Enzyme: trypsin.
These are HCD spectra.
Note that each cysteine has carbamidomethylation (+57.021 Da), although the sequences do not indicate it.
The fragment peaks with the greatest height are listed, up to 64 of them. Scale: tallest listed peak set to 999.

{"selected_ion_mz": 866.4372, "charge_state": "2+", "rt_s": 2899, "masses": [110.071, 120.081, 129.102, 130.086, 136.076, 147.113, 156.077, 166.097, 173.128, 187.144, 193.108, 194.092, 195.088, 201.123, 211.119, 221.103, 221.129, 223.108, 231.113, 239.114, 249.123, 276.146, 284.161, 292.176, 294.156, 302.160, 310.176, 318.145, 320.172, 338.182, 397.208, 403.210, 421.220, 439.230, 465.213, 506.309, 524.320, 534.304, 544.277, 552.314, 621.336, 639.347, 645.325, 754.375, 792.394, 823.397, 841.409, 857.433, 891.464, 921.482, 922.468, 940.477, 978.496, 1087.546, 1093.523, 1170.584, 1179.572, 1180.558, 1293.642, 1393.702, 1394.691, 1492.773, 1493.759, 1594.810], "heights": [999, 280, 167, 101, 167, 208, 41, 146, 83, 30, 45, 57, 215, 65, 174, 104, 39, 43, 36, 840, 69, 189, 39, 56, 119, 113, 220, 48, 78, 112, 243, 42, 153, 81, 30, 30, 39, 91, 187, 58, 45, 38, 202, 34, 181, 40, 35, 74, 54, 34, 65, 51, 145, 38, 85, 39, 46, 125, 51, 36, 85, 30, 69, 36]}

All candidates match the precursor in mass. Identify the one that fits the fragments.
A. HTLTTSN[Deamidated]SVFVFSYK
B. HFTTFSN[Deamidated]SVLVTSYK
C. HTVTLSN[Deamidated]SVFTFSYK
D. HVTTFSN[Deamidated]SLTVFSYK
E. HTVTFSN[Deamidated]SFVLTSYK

Choice C, HTVTLSN[Deamidated]SVFTFSYK. Matched ions (b and y): 7 for A, 4 for B, 23 for C, 9 for D and 10 for E.

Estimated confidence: 0.99
Peak labels: {"110.071": "immonium H", "239.114": "b2", "120.081": "immonium F", "397.208": "y3", "310.176": "y2", "147.113": "y1", "645.325": "y5", "544.277": "y4", "792.394": "y6", "211.119": "a2", "129.102": "y1-H2O", "136.076": "immonium Y", "421.220": "b4-H2O", "978.496": "y8", "1180.558": "y10", "338.182": "b3", "221.103": "b2-H2O", "130.086": "y1-NH3", "534.304": "b5-H2O", "1394.691": "y12", "1093.523": "y9", "173.128": "internal-TV-CO", "439.230": "b4", "320.172": "b3-H2O", "857.433": "prec-H2O++", "1493.759": "y13", "249.123": "internal-FT", "922.468": "b9-H2O", "201.123": "internal-TV", "552.314": "b5", "891.464": "y7", "1293.642": "y11", "940.477": "b9", "621.336": "b6-H2O", "823.397": "b8-H2O", "1170.584": "b11-H2O", "524.320": "a5", "221.129": "internal-FT-CO", "639.347": "b6", "1087.546": "b10", "1594.810": "y14", "231.113": "internal-FT-H2O", "841.409": "b8", "754.375": "b7"}